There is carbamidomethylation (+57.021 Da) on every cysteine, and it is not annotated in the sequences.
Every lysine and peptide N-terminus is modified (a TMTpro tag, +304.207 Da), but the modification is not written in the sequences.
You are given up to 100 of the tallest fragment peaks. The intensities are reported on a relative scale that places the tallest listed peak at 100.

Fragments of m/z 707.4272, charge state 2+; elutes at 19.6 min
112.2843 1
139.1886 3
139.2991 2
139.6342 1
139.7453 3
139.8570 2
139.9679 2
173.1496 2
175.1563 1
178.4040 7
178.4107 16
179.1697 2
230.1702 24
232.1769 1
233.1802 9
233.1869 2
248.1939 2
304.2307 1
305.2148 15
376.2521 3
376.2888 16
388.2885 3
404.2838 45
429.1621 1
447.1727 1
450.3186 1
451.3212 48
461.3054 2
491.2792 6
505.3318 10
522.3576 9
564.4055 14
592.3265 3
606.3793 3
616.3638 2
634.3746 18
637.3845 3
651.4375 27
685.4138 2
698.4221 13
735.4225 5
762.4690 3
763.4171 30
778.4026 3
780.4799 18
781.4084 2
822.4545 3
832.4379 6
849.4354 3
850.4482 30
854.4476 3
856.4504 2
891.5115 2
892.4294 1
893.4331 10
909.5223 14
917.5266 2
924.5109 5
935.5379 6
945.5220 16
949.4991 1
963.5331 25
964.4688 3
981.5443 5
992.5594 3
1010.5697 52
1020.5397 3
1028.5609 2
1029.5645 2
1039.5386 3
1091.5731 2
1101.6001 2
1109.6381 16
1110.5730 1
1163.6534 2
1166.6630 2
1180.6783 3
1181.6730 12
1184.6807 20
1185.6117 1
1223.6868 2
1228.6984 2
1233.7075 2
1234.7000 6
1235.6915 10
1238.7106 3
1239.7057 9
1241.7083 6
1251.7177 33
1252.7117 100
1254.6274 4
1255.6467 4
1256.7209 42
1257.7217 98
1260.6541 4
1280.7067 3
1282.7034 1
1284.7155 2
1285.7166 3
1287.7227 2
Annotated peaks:
* 451.3212 = y1 +K
* 564.4055 = y2 +I
* 651.4375 = y3 +S
* 780.4799 = y4 +E
* 909.5223 = y5 +E
* 1010.5697 = y6 +T
* 404.2838 = b1 +V
* 505.3318 = b2 +T
* 634.3746 = b3 +E
* 763.4171 = b4 +E
* 850.4482 = b5 +S
* 963.5331 = b6 +I
* 762.4690 = y4-H2O
* 891.5115 = y5-H2O
* 992.5594 = y6-H2O
* 616.3638 = b3-H2O
* 832.4379 = b5-H2O
* 945.5220 = b6-H2O
* 376.2888 = a1
* 606.3793 = a3
* 735.4225 = a4
* 822.4545 = a5
* 935.5379 = a6
* 698.4221 = parent-H2O^2
* 447.1727 = internal TEES
* 305.2148 = tag ion
Candidates:
1. VTEESIK	0.50
2. VTESEIK	0.20
These differ by one swap of neighbours.
Neutral mass: 1412.840 Da

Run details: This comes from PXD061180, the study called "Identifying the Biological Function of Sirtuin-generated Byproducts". Biological source: Homo sapiens. Conditions of this sample: strain: HCT116; material: cell lysate; extract: soluble fraction after 48-58 °C heat gradient; multiplexed treatments: water control, O-acetyl-ADP-ribose, ADP-ribose, nicotinamide, NAD, AMP (1 mM each). Cleaved with trypsin. How were the spectra acquired? On Orbitrap Fusion Lumos, using HCD.